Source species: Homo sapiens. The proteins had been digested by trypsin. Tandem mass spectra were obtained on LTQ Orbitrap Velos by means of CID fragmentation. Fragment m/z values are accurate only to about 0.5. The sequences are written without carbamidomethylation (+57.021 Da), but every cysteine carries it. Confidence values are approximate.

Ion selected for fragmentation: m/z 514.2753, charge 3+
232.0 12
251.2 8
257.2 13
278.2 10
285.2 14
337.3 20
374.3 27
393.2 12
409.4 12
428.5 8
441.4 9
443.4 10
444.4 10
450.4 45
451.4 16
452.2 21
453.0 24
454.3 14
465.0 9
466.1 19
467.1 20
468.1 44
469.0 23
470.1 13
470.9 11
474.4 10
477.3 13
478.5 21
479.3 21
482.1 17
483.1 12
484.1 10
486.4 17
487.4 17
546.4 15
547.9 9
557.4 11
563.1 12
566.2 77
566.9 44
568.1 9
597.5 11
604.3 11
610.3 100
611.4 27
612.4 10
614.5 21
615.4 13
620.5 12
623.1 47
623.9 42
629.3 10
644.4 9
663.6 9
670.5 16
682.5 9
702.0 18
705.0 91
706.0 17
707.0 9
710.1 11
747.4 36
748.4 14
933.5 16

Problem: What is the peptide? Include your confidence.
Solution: K(+4)YNPTWHCIVGR(+6), 0.99

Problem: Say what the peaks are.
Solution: 337.3 = y3, 450.4 = y4, 610.3 = y5, 747.4 = y6, 374.3 = y6^2, 933.5 = y7, 467.1 = y7^2, 566.2 = y9^2, 623.1 = y10^2, 705.0 = y11^2, 546.4 = b8^2, 278.2 = b2-18, 393.2 = b3-17, 451.4 = y4 isotope, 611.4 = y5 isotope, 748.4 = y6 isotope

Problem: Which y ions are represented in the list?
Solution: y3, y4, y5, y6, y7, y9, y10 and y11.

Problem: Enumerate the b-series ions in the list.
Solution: b8.

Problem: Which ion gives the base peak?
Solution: The ion observed at m/z 610.3 is y5. It represents the last 5 residues (CIVGR), charge 1+.

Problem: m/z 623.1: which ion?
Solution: The annotation at m/z 623.1 is y10^2, which stands for the last 10 residues (NPTWHCIVGR), charge 2+.